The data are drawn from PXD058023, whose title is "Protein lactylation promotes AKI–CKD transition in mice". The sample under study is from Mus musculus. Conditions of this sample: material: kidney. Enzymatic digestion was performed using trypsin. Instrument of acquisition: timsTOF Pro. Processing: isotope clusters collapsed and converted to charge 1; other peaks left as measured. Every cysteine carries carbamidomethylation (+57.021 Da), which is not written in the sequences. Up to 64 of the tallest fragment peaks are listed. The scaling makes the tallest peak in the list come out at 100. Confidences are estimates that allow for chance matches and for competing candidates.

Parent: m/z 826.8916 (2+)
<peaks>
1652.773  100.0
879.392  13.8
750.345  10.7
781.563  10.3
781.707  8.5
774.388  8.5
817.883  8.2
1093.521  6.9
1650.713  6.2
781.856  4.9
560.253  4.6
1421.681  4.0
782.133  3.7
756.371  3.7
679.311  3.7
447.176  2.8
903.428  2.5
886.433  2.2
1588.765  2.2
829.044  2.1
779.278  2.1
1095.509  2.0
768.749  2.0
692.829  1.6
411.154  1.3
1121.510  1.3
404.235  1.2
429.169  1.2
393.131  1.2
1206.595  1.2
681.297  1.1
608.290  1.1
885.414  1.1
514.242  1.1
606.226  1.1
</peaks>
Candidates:
1. ETSELK[hydroxyisobutyryl]EAM[Oxidation]EQQK: 0.90
Calculated monoisotopic mass: 1651.7611 Da; Precursor mass error: +4.6 ppm; Bond coverage: 6 of 12; Protein: Ribosome-binding protein 1 (Rrbp1, Q99PL5); Residues: 1202-1214; Taxon: Mus musculus; Precursor neutral mass: 1651.769 Da; Stretches of unproven order: E1-E4, E10-K13
Peak identities:
429.17 → b4-H2O
447.18 → b4
560.25 → b5
679.31 → y5
681.30 → b11-NH3++
750.35 → y6
756.37 → b6-H2O
774.39 → b6
817.88 → p-H2O++
879.39 → y7
885.41 → b7-H2O
903.43 → b7
1093.52 → y8
1121.51 → b9
1206.60 → y9
1652.77 → p